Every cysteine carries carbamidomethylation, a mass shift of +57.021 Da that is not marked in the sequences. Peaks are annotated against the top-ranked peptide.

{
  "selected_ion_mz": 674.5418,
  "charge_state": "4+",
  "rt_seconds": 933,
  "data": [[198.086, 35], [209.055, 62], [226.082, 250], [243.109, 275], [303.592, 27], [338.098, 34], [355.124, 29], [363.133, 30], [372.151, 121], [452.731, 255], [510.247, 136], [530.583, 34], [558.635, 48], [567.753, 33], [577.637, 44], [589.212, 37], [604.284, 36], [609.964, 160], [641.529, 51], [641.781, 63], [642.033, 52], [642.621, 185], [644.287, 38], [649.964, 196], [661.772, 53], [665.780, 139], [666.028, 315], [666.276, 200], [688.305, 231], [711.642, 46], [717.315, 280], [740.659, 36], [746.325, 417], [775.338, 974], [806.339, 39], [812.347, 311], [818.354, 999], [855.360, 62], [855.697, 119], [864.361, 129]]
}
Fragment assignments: 452.731 -> y8++; 510.247 -> y9++ +D; 530.583 -> y14+++; 649.964 -> y17+++ +EQT; 688.305 -> y18+++ +D; 717.315 -> y19+++ +S; 746.325 -> y20+++ +S; 775.338 -> y21+++ +S; 818.354 -> y22+++ +E; 243.109 -> b2+ +NQ; 372.151 -> b3+ +E; 226.082 -> b2-NH3+; 355.124 -> b3-NH3+
Best candidate: NQESSSDEQTPSRDDDSQSRSPSR
Probability correct: 0.90
Could also be: none in contention
Modifications: none
Formula: C101H163N37O50
Monoisotopic mass: 2694.1349 Da
From protein: NK-tumor recognition protein (NKTR, P30414)
Residues: 1293-1316
Species: Homo sapiens

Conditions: The biological material was derived from Homo sapiens. Recorded for this sample: strain: HEK293T; material: cells. Protease used: trypsin. MS/MS fragmentation: HCD.